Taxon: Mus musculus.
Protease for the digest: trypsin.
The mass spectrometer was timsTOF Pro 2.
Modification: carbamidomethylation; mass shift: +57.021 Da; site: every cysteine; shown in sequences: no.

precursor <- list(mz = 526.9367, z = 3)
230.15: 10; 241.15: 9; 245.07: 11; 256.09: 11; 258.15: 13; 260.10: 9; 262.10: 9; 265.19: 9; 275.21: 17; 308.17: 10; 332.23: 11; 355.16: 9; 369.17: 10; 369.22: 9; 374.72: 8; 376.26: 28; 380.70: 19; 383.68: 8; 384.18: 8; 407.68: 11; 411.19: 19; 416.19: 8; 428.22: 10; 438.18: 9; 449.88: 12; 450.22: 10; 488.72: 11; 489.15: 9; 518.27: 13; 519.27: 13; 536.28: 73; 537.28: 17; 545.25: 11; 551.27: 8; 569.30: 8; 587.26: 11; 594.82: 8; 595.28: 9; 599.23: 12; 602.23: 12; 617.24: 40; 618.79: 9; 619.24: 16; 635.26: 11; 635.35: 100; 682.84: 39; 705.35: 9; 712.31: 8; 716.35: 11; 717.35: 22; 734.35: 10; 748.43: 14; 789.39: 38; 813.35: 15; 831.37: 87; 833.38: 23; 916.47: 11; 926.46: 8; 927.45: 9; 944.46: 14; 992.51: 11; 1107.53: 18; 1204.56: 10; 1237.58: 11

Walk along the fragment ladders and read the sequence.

The precursor ion at m/z 526.9367 carries charge 3+, so its neutral mass is 1577.788 Da.

Starting from water plus a proton (19.018), the y series reads from the C-terminus:
y2 275.21: +256.19 = tentatively K + K
y3 376.26: +101.05 = T
y4 536.28: +160.02 = C(+57.02)
y5 635.35: +99.07 = V
y6 748.43: +113.08 = L/I
y8 992.51: +244.08 = possibly D + E, or M(+15.99) + P
y9 1107.53: +115.02 = D
The last y ion falls 471.27 short of MH+, which corresponds to a gap that this step does not resolve

Beginning at a proton (1.007), read the b ions from the N-terminus:
b ion 716.35: +715.34 = a gap that this step does not resolve
b ion 831.37: +115.02 = D
b ion 944.46: +113.09 = L/I

The complement of y 992.51 lies 129.06 from b 716.35: E

Combined: [471.27 Da]DEDLVCT[256.19 Da]. These steps give only the mass of each gap. Read L as L or I.

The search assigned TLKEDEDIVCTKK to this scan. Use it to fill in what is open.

471.27 Da is TLKE, whose residues add up to 471.269.
256.19 Da is KK, whose residues add up to 256.190.
Whole peptide: calculated 1577.797 Da, measured 1577.788.

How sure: firm, 99%
What each peak is:
internal ED: 245.07
y2: 275.21
y6(2+): 374.72
y3: 376.26
b7-17(2+): 407.68
b7(2+): 416.19
internal EDED: 489.15
y4-18: 518.27
y4: 536.28
y10(2+): 618.79
y5: 635.35
y11(2+): 682.84
b6: 716.35
y6: 748.43
b7-18: 813.35
b7: 831.37
a8: 916.47
b8: 944.46
y8: 992.51
y9: 1107.53